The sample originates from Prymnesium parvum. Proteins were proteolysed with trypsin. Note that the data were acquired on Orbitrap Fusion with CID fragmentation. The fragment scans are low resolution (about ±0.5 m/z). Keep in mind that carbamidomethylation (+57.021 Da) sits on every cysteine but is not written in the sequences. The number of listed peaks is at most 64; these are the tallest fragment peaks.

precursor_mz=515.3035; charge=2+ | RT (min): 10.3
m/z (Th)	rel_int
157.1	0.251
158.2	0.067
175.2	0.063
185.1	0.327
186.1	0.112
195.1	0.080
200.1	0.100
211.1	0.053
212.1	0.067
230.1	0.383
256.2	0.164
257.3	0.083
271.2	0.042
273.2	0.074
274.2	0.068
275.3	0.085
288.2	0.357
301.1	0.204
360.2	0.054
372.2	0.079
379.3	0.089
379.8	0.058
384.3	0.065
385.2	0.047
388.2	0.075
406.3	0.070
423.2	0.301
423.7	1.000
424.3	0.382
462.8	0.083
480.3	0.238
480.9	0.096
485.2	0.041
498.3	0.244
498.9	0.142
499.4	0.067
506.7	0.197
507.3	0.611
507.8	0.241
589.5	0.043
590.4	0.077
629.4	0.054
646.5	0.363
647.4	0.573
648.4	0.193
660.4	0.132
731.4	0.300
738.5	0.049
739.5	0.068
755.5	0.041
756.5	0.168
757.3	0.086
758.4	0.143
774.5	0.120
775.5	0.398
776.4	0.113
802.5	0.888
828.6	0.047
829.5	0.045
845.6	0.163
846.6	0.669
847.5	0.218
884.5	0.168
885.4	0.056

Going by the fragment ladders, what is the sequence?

The precursor's neutral mass is 1028.592 Da, given m/z 515.3035 and charge 2+.

From the C-terminus, the y series, with water plus one proton (19.018) as its origin:
y2 275.3: +256.3 = perhaps K/Q + K/Q
y3 388.2: +112.9 = L/I
y5 589.5: +201.3 = a gap that fits N + S (order open)
y6 646.5: +57.0 = G
y7 774.5: +128.0 = K/Q
y8 845.6: +71.1 = A
Step from the final y ion to the whole peptide (MH+): 184.0 = a gap that fits A + L/I, or P + S (order open)

b ladder (N-terminus first), start = proton (1.007):
b2 185.1: +184.1 = a gap that fits A + L/I, or P + S (order open)
b3 256.2: +71.1 = A
b4 384.3: +128.1 = K/Q
b? 755.5: +371.2 = a gap of unknown composition
Delta mass, final b ion to full peptide (MH+ minus water): 256.1 = perhaps K/Q + K/Q

What the steps support is <gap 184.1>A(K/Q)G<gap 201.3>L<gap 256.3>; they leave the rest open. Any L could be I.

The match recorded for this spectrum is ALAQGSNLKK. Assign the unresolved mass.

- AL: calculated 184.121, observed 184.1
- SN: calculated 201.075, observed 201.3
- KK: calculated 256.190, observed 256.3
The peptide's calculated mass is 1028.598 Da.

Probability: 0.99
What each peak is:
- a2, 157.1
- b2, 185.1
- b3, 256.2
- y2, 275.3
- b4, 384.3
- y3, 388.2
- y8 2+, 423.7
- b5-NH3, 424.3
- y5, 589.5
- y6-NH3, 629.4
- y6, 646.5
- b8-NH3, 738.5
- b8, 755.5
- y7-H2O, 756.5
- y7-H2O M+1, 757.3
- y7, 774.5
- y8-NH3, 828.6
- y8, 845.6